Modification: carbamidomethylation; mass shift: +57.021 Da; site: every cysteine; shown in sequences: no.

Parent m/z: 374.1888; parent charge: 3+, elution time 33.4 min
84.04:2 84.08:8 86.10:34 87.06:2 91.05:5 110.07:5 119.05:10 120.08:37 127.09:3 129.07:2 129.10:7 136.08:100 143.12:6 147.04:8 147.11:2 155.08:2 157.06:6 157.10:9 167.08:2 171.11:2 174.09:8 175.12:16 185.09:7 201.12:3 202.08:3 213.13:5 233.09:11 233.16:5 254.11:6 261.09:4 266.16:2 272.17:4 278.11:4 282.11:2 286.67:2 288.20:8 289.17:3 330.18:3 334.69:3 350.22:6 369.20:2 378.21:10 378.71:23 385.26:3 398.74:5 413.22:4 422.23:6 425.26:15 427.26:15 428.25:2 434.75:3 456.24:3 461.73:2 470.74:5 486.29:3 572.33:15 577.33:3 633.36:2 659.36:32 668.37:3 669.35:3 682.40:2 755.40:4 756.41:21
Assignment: YNSPSFHLR (confidence 0.99)
Formula: C51H73N15O14
Theoretical neutral mass: 1119.5461 Da
Precursor mass error: -1.4 ppm
Explained intensity: 68%
Backbone bonds with an ion: 7 of 8
From protein: Thioredoxin reductase (RAM_07470, A0A9R0U6U9)
Species: Amycolatopsis mediterranei
Order not shown by the fragments: Y1-N2
Marked peaks: {"86.10": "immonium L/I", "87.06": "immonium N", "110.07": "immonium H", "120.08": "immonium F", "136.08": "immonium Y", "157.10": "internal SP-CO", "167.08": "internal SP-H2O", "174.09": "internal NS-CO", "175.12": "y1", "185.09": "internal SP", "202.08": "internal NS", "213.13": "y3 2+", "261.09": "b2-NH3", "278.11": "b2", "286.67": "y4 2+", "288.20": "y2", "330.18": "y5 2+", "378.71": "y6 2+", "413.22": "y7-H2O 2+", "422.23": "y7 2+", "425.26": "y3", "470.74": "y8-NH3 2+", "572.33": "y4", "659.36": "y5", "756.41": "y6"}

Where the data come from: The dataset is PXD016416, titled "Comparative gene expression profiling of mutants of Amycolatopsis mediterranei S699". The material is from Amycolatopsis mediterranei S699. Conditions of this sample: material: cells. The peptides come from proteins digested with trypsin. Spectra from Q Exactive.